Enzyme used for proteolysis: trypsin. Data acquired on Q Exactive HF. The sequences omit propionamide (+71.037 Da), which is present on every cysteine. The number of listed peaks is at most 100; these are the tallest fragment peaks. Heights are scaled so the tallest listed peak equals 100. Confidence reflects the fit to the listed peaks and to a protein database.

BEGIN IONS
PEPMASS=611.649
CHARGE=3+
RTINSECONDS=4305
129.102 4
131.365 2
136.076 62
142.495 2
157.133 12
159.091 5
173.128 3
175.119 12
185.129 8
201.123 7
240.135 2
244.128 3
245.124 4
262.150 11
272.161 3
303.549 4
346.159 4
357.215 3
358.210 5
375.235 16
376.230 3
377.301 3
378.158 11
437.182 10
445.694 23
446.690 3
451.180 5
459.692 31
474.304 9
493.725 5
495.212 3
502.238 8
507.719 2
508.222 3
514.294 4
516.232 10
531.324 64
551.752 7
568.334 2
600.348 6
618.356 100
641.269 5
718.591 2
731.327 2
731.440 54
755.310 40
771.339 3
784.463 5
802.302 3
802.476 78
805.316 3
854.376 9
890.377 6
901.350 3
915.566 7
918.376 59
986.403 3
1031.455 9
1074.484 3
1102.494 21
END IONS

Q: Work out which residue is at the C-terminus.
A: That is arginine (R).

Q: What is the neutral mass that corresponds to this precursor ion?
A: First m/z − 1.00728, then × 3: 1831.925 Da.

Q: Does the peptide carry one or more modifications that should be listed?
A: Yes. The peptide carries the following: oxidation on M1.

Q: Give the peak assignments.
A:
y1 +R	175.119
y2 +S	262.150
y3 +L	375.235
y4 +V	474.304
y5 +G	531.324
y6 +S	618.356
y7 +L	731.440
y8 +A	802.476
y9 +L	915.566
b6	641.269
b7 +N	755.310
b7²⁺	378.158
b8 +Y	918.376
b8²⁺	459.692
b9 +L	1031.455
b9²⁺	516.232
b10 +A	1102.494
b10²⁺	551.752
y2-NH3	245.124
y3-NH3	358.210
y5-NH3	514.294
y6-H2O	600.348
y7-H2O²⁺	357.215
y8-H2O	784.463
b8-CH4SO	854.376
b8-NH3	901.350
b8-NH3²⁺	451.180
b9-NH3²⁺	507.719
a8	890.377
int(LA-CO)	157.133
int(LS-CO)	173.128
int(LA)	185.129
int(LS)	201.123
int(SGV)	244.128
int(ALS)	272.161
immonium Y	136.076
b9-NH3²⁺ isotope	508.222

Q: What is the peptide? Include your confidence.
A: M(ox)AGHDINYLALSGVLSR - very high

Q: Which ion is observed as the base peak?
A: It is y6 at m/z 618.356: the last 6 residues (SGVLSR), charge 1+.